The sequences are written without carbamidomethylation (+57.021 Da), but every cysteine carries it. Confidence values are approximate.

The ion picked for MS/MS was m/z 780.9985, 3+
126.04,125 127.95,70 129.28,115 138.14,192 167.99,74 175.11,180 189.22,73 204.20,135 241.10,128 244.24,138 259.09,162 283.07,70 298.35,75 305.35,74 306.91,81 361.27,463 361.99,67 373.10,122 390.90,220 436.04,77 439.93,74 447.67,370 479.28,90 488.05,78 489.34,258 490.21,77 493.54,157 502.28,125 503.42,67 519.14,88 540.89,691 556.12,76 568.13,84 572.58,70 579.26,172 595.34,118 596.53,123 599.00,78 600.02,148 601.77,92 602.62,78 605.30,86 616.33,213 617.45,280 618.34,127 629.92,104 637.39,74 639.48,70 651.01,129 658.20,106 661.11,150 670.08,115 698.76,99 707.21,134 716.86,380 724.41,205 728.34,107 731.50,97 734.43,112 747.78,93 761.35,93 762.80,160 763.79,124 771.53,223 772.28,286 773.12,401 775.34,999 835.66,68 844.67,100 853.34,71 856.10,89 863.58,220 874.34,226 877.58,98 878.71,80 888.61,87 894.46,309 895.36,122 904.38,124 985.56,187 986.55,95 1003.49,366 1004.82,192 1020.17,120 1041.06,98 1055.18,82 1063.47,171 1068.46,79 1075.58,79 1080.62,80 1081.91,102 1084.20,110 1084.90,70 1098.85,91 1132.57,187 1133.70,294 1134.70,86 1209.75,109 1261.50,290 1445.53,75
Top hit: SQREDEEEEEGENYQKGER (confidence 99%)
Modifications: none; Explained intensity: 43%; Cleavages seen: 13 of 18; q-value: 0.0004; Neutral mass: 2339.974 Da; Order taken from the database: S1-Q2, E4-D5, G11-E12, G17-E18
Peak assignments:
ion	m/z
y1	175.11
y3	361.27
y6^2	390.90
y4	489.34
y4 M+1	490.21
b8^2	502.28
y9^2	540.89
y10^2	605.30
b5	616.33
y5	617.45
y5 M+1	618.34
y11^2	670.08
b12^2	724.41
b6-NH3	728.34
y12^2	734.43
precursor-H2O^3	775.34
y14^2	863.58
b7	874.34
y7	894.46
y7 M+1	895.36
y16^2	985.56
b8	1003.49
y17^2	1063.47
y9	1080.62
b18^2	1084.20
b9	1132.57
y10	1209.75
b10	1261.50

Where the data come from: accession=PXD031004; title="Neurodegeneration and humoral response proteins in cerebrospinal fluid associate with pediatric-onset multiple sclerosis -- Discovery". In terms of species, the sample is from Homo sapiens. Recorded for this sample: material: cerebrospinal fluid; time: first demyelinating attack. Enzyme: trypsin. The peptides were measured on Orbitrap Fusion. Fragment tolerance: 0.5 m/z.